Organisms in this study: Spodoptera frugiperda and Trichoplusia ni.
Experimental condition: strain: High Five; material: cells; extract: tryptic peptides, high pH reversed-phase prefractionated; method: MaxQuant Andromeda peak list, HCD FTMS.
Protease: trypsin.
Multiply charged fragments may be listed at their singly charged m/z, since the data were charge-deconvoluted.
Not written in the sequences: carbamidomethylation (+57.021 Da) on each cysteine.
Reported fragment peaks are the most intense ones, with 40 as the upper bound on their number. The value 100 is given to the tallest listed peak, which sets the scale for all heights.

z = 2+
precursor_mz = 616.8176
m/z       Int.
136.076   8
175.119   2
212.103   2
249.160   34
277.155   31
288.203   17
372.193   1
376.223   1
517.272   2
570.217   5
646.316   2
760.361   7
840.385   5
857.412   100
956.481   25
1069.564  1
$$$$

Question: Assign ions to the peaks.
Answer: 175.119 [y1 +R], 288.203 [y2 +I], 517.272 [y4 +ND], 646.316 [y5 +E], 760.361 [y6 +N], 857.412 [y7 +P], 956.481 [y8 +V], 1069.564 [y9 +I], 277.155 [b2 +YI], 376.223 [b3 +V], 840.385 [y7-NH3], 249.160 [a2], 212.103 [PN internal], 570.217 [PNEND internal], 136.076 [immonium Y]

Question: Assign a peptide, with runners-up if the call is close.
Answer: YIVPNENDIR
Conf.: 0.99